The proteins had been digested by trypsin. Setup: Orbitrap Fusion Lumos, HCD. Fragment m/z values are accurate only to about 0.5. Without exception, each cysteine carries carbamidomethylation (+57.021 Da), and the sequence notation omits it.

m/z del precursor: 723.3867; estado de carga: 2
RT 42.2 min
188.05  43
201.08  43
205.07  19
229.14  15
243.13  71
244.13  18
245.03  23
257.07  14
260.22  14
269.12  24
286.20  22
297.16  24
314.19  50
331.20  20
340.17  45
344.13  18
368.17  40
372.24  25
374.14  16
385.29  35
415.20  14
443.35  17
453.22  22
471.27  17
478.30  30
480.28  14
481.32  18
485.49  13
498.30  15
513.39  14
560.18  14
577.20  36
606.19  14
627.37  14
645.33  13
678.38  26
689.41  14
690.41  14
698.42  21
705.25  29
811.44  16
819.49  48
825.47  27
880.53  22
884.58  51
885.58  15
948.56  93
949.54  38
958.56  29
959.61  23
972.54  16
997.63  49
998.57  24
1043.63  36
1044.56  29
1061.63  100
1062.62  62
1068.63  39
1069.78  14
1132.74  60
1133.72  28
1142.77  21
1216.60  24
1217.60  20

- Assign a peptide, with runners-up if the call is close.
  AGNAALEEIVM[Oxidation]ALK
Match probability: 0.99
Other possibilities: n/a

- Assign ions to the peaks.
  243.13  b3
260.22  y2
286.20  a4
297.16  b4-NH3
314.19  b4
331.20  y3
368.17  b5-NH3
385.29  b5
478.30  y4
480.28  b6-H2O
481.32  b6-NH3
498.30  b6
577.20  y5
627.37  b7
690.41  y6
819.49  y7
948.56  y8
949.54  y8 isotope
1061.63  y9
1062.62  y9 isotope
1132.74  y10
1133.72  y10 isotope

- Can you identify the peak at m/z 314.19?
  Assignment for m/z 314.19: b4, i.e. the first 4 residues (AGNA), charge 1+.